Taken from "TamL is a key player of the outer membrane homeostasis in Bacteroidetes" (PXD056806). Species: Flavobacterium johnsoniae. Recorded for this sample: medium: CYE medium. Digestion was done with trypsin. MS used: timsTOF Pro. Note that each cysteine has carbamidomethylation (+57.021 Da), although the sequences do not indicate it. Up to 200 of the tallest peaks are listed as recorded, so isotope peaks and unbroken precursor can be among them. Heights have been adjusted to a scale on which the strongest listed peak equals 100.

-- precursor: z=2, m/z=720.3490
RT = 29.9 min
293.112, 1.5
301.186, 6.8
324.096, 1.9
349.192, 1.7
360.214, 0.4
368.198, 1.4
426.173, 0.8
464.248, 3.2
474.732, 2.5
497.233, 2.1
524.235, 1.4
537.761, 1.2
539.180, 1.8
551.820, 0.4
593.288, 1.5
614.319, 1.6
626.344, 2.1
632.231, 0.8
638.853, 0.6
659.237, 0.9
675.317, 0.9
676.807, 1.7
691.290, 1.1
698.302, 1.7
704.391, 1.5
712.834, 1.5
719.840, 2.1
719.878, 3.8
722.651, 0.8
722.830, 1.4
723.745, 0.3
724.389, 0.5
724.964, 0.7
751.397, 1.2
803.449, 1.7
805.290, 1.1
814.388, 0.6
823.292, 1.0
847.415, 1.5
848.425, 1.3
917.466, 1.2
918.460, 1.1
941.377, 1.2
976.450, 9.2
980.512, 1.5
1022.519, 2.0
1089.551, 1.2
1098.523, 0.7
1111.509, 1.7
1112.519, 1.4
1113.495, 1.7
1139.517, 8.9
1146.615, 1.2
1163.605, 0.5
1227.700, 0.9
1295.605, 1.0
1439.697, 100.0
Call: MYARPIDEYPGK
Reliability: 0.90
PTMs: none; Calculated mass: 1438.6915 Da; Error: -5.6 ppm; Measured neutral mass: 1438.683 Da
Peak labels: 1439.70 [parent], 976.45 [b8], 1139.52 [b9], 301.19 [y3], 464.25 [y4], 593.29 [y5], 847.42 [b7], 848.43 [b7 iso1], 691.29 [y6-17]